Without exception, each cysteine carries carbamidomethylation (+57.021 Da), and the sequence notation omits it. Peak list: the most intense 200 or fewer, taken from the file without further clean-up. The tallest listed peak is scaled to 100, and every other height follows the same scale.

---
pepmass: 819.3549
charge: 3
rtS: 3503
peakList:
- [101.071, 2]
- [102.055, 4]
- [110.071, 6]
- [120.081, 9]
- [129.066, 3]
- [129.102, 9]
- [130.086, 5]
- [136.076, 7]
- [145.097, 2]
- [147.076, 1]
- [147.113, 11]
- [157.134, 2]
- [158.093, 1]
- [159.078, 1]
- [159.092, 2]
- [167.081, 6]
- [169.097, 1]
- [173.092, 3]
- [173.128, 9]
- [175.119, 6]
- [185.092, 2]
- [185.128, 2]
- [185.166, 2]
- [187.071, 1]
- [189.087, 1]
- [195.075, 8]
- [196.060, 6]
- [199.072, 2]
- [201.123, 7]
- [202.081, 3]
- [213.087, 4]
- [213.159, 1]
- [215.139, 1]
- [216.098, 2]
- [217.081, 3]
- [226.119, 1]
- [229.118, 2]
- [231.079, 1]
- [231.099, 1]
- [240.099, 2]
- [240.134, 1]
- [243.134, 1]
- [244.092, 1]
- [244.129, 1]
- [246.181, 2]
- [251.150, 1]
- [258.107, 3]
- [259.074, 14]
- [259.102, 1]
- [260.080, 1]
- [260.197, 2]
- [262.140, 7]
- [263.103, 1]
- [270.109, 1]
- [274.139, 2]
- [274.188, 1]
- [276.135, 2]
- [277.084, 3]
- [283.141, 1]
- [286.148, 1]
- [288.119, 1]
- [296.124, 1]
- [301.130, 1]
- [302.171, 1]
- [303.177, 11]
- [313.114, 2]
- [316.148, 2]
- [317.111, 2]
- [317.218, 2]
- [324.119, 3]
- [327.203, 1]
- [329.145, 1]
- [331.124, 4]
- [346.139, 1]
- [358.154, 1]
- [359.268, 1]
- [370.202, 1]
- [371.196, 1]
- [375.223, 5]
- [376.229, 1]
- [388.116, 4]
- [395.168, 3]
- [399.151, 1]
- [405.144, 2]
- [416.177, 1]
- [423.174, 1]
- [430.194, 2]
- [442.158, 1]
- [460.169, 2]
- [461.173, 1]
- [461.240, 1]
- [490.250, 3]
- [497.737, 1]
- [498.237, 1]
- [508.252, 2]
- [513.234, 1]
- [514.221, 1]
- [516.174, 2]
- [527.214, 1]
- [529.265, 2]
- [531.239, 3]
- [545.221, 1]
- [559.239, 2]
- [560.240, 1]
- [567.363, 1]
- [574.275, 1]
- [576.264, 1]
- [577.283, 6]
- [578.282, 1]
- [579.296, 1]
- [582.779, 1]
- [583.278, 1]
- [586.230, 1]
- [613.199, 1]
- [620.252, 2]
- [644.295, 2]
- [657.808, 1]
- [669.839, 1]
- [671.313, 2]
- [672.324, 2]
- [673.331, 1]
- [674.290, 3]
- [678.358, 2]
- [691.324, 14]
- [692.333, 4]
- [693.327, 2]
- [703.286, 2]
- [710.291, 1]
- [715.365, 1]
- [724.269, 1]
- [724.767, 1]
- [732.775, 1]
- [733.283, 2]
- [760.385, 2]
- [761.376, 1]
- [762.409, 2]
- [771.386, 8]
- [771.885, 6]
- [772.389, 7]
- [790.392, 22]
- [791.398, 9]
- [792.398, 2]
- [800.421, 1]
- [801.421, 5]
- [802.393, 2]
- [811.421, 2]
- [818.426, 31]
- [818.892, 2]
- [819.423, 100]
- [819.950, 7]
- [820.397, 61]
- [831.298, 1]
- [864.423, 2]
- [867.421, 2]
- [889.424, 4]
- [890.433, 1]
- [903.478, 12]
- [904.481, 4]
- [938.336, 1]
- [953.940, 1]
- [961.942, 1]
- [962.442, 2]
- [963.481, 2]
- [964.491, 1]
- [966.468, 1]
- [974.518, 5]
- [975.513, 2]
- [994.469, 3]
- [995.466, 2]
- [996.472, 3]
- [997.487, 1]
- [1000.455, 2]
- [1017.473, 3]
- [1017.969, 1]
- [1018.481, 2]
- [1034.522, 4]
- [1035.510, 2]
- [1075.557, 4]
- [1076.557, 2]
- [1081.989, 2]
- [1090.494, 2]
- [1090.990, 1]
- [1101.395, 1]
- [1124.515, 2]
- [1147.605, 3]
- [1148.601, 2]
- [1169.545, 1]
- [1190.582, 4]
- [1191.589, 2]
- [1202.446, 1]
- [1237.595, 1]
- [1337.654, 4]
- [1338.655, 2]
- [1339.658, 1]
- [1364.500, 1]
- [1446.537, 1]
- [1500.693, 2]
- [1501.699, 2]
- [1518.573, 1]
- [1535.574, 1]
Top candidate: EM[Oxidation]EQNNGHYFDTAIVNSDLDK, probability 90%
Molecular formula: C103H154N28O40S | Precursor error: -6.9 ppm | Explained intensity: 37% | Bond coverage: 14 of 20 | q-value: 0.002 | Residues whose order the peaks leave open: E1-M2, E3-Q4, N5-Y9
Peaks accounted for: y1 = 147.113, y2 = 262.140, y3 = 375.223, y4 = 490.250, y5 = 577.283, y6 = 691.324, y7 = 790.392, y8 = 903.478, y9 = 974.518, y10 = 1075.557, y11 = 1190.582, y12 = 1337.654, y17++ = 961.942, y19++ = 1090.494, b2 = 277.084, y1-H2O = 129.102, y1-NH3 = 130.086, y2-H2O = 244.129, y19-NH3++ = 1081.989, b2-CH4SO = 213.087, b2-H2O = 259.074, b3-H2O = 388.116, b4-H2O = 516.174, b8-H2O = 938.336, b9-H2O = 1101.395, b12-H2O++ = 732.775, b13-H2O = 1535.574, a1 = 102.055, int. TA-CO = 145.097, int. AI-CO = 157.134, int. TA = 173.092, int. AI = 185.128, int. IV-CO = 185.166, int. DT-CO = 189.087, int. DT-H2O = 199.072, int. DL-CO = 201.123, int. NS = 202.081, int. IV = 213.159, int. DT = 217.081, int. DL = 229.118, int. EQ-H2O = 240.099, int. EQ = 258.107, int. FD = 263.103, int. DTA-H2O = 270.109, int. DTA = 288.119, int. HY = 301.130, int. SDL = 316.148, int. NSD = 317.111, int. IVN = 327.203, int. M[Oxidation]EQ = 405.144, int. VNSD = 416.177, int. NNGH = 423.174, int. NSDL = 430.194, int. YFDT = 527.214, Imm-Q = 101.071, Imm-H = 110.071, Imm-F = 120.081, Imm-Y = 136.076, b2-H2O 13C = 260.080, y3 13C = 376.229, y5 13C = 578.282, y6 13C = 692.333, b12-H2O++ 13C = 733.283, y7 13C = 791.398, y7 13C2 = 792.398, y8 13C = 904.481, y17++ 13C = 962.442, y9 13C = 975.513, y10 13C = 1076.557, y19++ 13C = 1090.990, y11 13C = 1191.589, y12 13C = 1338.655, y12 13C2 = 1339.658

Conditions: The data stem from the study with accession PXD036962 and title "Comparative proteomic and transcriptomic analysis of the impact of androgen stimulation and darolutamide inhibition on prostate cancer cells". The sample material stems from Homo sapiens. The digest was prepared with trypsin. For these measurements the instrument was Q Exactive Plus and fragmentation was done by HCD.